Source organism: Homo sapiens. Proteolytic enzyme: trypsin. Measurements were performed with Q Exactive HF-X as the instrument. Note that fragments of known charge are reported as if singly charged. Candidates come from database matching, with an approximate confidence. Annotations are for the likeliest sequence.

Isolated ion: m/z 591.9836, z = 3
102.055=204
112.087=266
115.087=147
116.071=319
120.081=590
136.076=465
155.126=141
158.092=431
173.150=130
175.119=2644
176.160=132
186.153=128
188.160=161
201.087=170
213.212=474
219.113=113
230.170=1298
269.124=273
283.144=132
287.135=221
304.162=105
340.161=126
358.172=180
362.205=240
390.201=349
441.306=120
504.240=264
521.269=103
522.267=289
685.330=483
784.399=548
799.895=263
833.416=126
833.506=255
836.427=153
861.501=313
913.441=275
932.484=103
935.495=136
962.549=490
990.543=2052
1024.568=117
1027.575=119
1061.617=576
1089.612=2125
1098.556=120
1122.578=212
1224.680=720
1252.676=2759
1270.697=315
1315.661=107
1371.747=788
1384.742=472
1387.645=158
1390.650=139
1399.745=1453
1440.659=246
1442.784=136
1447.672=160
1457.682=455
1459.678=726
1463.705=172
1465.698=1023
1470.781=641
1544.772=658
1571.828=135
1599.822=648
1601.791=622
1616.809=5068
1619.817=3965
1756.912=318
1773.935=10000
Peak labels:
y1+ +R 175.119
y2+ +E 304.162
y4+ +FA 522.267
y5+ +Y 685.330
y6+ +V 784.399
y7+ +E 913.441
y8+ +K[TMT6plex] 1270.697
y9+ +N 1384.742
b1+ +[TMT6plex]-C[Carbamidomethyl] 390.201
b2+ +N 504.240
b3+ +K[TMT6plex] 861.501
b4+ +E 990.543
b5+ +V 1089.612
b6+ +Y 1252.676
b7+ +F 1399.745
b8+ +A 1470.781
b9+ +E 1599.822
y1-NH3+ 158.092
y2-NH3+ 287.135
y3-NH3+ 358.172
a1+ 362.205
a3+ 833.506
a4+ 962.549
a5+ 1061.617
a6+ 1224.680
a7+ 1371.747
a8+ 1442.784
a9+ 1571.828
p+ 1773.935
imm E 102.055
imm R-NH3 112.087
imm F 120.081
imm Y 136.076
intact tag 230.170
Candidate: [TMT6plex]-C[Carbamidomethyl]NK[TMT6plex]EVYFAER
ID confidence: 99%
Mods: a TMT 6/10/11-plex tag on the N-terminus, carbamidomethylation on C1 and a TMT 6/10/11-plex tag on K3
Monoisotopic mass: 1772.9285 Da
Intensity explained: 65%
Cleavages seen: 9 of 9
Species: Homo sapiens
Measured neutral mass: 1772.929 Da